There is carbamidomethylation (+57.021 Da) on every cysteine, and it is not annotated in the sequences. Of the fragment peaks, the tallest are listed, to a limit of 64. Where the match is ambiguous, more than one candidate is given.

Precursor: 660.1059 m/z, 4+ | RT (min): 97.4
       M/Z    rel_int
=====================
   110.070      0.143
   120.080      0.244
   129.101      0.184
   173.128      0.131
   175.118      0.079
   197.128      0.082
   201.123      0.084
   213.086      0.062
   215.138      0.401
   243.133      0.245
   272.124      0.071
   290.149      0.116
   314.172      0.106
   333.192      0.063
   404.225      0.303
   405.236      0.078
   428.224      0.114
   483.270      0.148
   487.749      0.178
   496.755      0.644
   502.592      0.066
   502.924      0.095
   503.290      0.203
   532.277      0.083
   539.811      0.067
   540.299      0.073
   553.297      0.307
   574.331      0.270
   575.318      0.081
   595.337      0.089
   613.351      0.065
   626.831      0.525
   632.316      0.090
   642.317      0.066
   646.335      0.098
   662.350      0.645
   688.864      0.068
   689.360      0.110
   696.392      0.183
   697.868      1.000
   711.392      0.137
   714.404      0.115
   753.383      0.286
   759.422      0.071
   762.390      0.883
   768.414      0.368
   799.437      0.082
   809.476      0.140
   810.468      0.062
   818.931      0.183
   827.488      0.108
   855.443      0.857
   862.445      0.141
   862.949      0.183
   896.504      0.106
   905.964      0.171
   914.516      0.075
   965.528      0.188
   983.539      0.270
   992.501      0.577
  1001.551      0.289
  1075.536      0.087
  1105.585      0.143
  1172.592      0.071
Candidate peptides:
* EILKETLSSLEAAFLHSGHAVAASR [high]
PTMs: none | Elemental formula: C116H189N33O37 | Calculated monoisotopic mass: 2636.3922 Da | Precursor error: +0.9 ppm | Bonds covered: 20 of 24 | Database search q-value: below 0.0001 | Species: Toxoplasma gondii | Order not shown by the fragments: E1-I2, L3-E5, A23-S24
Fragment matches: 697.868: y14^2, 762.390: y15^2, 855.443: y9, 662.350: y13^2, 496.755: y10^2, 992.501: y10, 626.831: y12^2, 215.138: a2, 768.414: y8, 553.297: y11^2, 404.225: y4, 1001.551: b9, 753.383: y15-H2O^2, 574.331: y6, 983.539: b9-H2O, 243.133: b2, 120.080: Imm-F, 503.290: y5, 696.392: b6-H2O, 818.931: y16^2, 862.949: y17^2 iso1, 487.749: y10-H2O^2, 905.964: y18^2, 110.070: Imm-H, 1105.585: y11, 862.445: y17^2, 809.476: b7-H2O, 711.392: y7, 173.128: LS-CO internal, 290.149: AAF internal, 714.404: b6, 428.224: y9^2, 689.360: y14-NH3^2, 827.488: b7, 896.504: b8-H2O, 314.172: LEA internal, 201.123: LS internal, 175.118: y1, 914.516: b8, 272.124: EAA internal, 688.864: y14-H2O^2, 613.351: b5, 333.192: y3, 810.468: b7-NH3

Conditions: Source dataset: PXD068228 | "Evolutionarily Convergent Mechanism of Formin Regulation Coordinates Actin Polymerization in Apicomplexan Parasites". The biological source of the sample is Toxoplasma gondii ME49. Recorded for this sample: strain: ME49; extract: in-gel tryptic digest. Enzyme used for proteolysis: trypsin. Instrument | Orbitrap Eclipse.